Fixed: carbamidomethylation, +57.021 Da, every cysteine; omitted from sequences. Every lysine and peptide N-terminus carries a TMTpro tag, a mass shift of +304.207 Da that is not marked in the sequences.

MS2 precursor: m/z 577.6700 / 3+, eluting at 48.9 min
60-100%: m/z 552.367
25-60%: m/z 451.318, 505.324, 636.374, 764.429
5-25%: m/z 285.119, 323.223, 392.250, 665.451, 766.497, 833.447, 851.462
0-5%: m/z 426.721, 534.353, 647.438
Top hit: SIMQSNTLTK, secure
Modifications: only the fixed ones
Monoisotopic mass: 1729.9894 Da
Share of listed intensity explained: 95%
Backbone bonds with an ion: 9 of 9
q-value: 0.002
Precursor neutral mass: 1729.988 Da
Order taken from the database: none
Assigned peaks:
392.250 → b1
451.318 → y1
505.324 → b2
534.353 → y2-18
552.367 → y2
636.374 → b3
647.438 → y3-18
665.451 → y3
764.429 → b4
766.497 → y4
833.447 → b5-18
851.462 → b5

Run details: The biological material was derived from Homo sapiens. Conditions of this sample: run type: fraction series; extract: whole proteome (no phospho-enrichment); tmt channels: vehicle (DMSO) or ALK inhibitor (AL1), monoculture or coculture with fibroblasts, 4 replicates each; fraction: 21. Peptides were generated by digestion with trypsin. The instrument in this experiment was Q Exactive.